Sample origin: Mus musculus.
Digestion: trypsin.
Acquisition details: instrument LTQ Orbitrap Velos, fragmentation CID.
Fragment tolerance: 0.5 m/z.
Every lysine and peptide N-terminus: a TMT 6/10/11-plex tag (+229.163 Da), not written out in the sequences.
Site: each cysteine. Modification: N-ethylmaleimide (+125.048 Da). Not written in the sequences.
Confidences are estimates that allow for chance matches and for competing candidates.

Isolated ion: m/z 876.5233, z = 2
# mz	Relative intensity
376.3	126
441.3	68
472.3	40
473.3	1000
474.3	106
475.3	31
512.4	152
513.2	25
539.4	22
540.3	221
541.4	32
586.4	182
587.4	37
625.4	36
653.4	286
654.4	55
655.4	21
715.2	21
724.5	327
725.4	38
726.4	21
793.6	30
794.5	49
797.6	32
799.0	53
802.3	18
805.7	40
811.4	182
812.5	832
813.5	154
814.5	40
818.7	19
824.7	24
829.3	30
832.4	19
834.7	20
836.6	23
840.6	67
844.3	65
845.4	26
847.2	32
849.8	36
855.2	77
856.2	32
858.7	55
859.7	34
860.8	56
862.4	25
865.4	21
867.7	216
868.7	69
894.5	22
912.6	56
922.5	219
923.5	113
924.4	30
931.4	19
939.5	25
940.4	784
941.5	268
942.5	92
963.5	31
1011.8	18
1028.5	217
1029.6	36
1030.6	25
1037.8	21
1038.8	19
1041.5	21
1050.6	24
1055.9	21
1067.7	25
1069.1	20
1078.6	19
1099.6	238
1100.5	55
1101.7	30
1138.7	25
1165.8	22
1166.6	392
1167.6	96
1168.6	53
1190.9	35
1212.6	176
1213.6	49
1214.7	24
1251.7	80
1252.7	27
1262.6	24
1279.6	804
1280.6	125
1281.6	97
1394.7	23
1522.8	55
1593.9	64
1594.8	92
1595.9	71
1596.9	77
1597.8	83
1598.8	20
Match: PNVLASEPEIPK
Conf.: 99%
Calculated monoisotopic mass: 1751.0235 Da | Precursor mass error: +4.9 ppm | Matched intensity: 76% | Backbone bonds with an ion: 9 of 11 | Protein: Adenylate kinase 2, mitochondrial (Ak2, Q9WTP6) | Residues: 3-14 | Observed mass: 1751.032 Da | Cleavage: one end was not made by the enzyme | Residues whose order the peaks leave open: P1-N2, P8-E9
Labelled peaks:
y1	376.3
b2	441.3
y2	473.3
y2 iso1	474.3
a3	512.4
b3	540.3
b3 iso1	541.4
y3	586.4
y3 iso1	587.4
a4	625.4
b4	653.4
b4 iso1	654.4
b5	724.5
b5 iso1	725.4
b6	811.4
y5	812.5
y5 iso1	813.5
parent-H2O(2+)	867.7
b7-H2O	922.5
b7	940.4
y6	941.5
y6 iso1	942.5
y7	1028.5
y7 iso1	1029.6
y8	1099.6
y8 iso1	1100.5
b9	1166.6
b9 iso1	1167.6
y9	1212.6
y9 iso1	1213.6
a10	1251.7
b10-NH3	1262.6
b10	1279.6
b10 iso1	1280.6